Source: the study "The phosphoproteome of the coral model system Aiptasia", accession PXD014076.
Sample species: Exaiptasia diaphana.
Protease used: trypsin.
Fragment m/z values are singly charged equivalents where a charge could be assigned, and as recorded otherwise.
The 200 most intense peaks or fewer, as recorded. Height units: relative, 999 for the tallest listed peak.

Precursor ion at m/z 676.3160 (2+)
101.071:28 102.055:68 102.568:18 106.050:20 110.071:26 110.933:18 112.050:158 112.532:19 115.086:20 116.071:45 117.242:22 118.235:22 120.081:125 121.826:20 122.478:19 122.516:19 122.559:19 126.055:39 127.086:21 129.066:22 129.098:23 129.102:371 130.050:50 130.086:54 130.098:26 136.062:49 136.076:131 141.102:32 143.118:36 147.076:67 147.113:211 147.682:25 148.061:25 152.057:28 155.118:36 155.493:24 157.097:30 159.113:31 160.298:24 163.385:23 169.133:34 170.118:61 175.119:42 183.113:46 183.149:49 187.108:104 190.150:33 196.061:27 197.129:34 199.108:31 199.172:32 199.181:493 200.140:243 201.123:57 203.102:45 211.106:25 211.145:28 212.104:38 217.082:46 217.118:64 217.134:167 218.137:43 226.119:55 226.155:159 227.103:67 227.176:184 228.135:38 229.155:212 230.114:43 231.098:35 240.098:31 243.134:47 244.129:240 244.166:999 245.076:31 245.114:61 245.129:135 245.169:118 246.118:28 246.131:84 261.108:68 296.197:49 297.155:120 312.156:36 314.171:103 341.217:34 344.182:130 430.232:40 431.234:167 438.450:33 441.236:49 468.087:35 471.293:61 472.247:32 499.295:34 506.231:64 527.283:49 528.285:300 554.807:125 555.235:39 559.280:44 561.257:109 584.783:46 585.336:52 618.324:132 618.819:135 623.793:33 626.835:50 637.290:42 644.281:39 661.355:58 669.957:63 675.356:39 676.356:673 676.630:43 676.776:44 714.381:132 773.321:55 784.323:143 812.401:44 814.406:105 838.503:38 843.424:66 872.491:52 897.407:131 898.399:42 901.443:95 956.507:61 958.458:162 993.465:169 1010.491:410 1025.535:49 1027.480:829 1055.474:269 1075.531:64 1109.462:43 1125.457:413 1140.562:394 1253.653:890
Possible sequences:
- LLS[Phospho]GSNDNNIPK (confidence 99%)
PTMs: phosphorylation on S3 | Theoretical neutral mass: 1350.6181 Da | Precursor neutral mass: 1350.617 Da | Order not fixed by the main ion series: N6-D7, N9-I10
Marked peaks: [(129.102, "y1-H2O"), (130.086, "y1-NH3"), (147.113, "y1"), (199.181, "a2"), (226.155, "y2-H2O"), (227.176, "b2"), (244.166, "y2"), (296.197, "b3-H3PO4"), (471.293, "y4"), (585.336, "y5"), (814.406, "y7"), (897.407, "b9-H3PO4"), (901.443, "y8"), (958.458, "y9"), (1010.491, "b10-H3PO4"), (1027.480, "y10-H3PO4"), (1125.457, "y10"), (1140.562, "y11-H3PO4")]